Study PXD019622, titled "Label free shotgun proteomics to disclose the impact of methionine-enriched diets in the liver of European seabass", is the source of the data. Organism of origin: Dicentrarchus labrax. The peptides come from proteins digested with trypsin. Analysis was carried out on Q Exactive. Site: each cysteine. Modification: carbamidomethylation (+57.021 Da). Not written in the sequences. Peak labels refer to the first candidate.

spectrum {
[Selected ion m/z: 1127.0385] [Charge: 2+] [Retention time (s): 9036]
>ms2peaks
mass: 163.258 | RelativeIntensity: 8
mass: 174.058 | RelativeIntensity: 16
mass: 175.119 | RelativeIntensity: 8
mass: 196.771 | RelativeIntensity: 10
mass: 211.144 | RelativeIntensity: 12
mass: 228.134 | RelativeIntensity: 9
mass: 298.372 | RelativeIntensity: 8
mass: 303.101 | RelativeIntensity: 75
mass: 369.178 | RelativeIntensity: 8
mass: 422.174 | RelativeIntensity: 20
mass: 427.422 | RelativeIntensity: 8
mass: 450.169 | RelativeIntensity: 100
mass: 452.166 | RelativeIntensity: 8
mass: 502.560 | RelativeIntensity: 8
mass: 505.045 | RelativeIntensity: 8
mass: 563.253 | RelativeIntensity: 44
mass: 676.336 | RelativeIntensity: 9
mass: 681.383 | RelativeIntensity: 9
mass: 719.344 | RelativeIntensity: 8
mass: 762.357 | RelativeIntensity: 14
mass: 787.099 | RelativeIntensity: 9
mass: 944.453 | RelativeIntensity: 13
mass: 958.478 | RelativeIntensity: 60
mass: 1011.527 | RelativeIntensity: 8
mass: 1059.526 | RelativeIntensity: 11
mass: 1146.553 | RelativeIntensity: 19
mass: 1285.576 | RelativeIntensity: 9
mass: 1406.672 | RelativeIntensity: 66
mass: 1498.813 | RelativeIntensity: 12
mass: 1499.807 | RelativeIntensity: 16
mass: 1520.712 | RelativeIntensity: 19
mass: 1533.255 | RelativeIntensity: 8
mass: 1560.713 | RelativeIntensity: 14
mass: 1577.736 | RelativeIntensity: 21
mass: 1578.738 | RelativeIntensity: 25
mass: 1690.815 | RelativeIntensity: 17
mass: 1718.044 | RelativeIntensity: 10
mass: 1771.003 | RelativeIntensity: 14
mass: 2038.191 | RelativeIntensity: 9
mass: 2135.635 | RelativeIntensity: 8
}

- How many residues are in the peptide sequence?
  A total of 19 residues.

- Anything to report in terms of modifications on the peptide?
  Yes, namely acetylation on the N-terminus.

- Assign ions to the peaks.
  b1 174.058
y1 175.119
b2 303.101
a3 422.174
b3 450.169
b4 563.253
b5 676.336
y6 762.357
b8 944.453
y8 958.478
y9 1059.526
y10 1146.553
y12 1406.672
y13 1520.712
y14-NH3 1560.713
y14 1577.736
y14 13C 1578.738
y15 1690.815

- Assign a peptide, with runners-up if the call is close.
  [Acetyl]-MEFLLGNPYSTPVGQCIER
Probability correct: 99%
Runners-up: none close

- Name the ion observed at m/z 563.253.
  It is b4 at m/z 563.253: the first 4 residues (MEFL), charge 1+.

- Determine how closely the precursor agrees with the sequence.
  Referenced to the computed m/z of 1127.0376, the error is +0.8 ppm.